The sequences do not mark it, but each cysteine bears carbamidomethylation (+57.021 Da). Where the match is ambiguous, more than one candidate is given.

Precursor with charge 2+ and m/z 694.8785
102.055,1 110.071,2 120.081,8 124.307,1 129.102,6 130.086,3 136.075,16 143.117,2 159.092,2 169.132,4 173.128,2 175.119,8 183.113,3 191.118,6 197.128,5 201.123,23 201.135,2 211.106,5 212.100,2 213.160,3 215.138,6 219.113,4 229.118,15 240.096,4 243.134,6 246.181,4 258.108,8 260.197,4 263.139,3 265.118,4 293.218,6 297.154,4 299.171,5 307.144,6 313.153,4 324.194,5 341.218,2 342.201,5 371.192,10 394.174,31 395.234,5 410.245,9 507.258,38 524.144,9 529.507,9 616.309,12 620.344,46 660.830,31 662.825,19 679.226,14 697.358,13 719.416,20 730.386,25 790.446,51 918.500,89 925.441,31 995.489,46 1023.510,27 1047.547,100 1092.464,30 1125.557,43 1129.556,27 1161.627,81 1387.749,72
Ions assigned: 307.14 -> y2, 394.17 -> y3, 507.26 -> y4, 620.34 -> y5, 719.42 -> y6, 790.45 -> y7, 918.50 -> y8, 1047.55 -> y9, 229.12 -> b2, 342.20 -> b3, 129.10 -> y1-H2O, 130.09 -> y1-NH3, 211.11 -> b2-H2O, 324.19 -> b3-H2O, 102.06 -> a1, 201.12 -> a2, 213.16 -> int VL, 215.14 -> int LE-CO, 240.10 -> int EQ-H2O, 243.13 -> int LE, 258.11 -> int EQ, 299.17 -> int QAV, 371.19 -> int LEQ
Best hit: EVLEQAVLLSCK (high)
Modifications: only the fixed ones
Formula: C60H105N15O20S
Mass error: +3.1 ppm
Bonds covered: 9 of 11
From protein: PCI domain-containing protein (CHLRE_17g708300v5, A0A2K3CPH2)
Species: Chlamydomonas reinhardtii
Observed mass: 1387.742 Da

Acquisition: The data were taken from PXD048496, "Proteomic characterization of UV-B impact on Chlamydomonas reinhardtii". The sample derives from Chlamydomonas reinhardtii. Sample details: material: cells, membrane-enriched pellet; treatment: control (UV-B blocked); time: 16 h; medium: High Salt Medium. For digestion, trypsin was used. The data come from Q Exactive HF.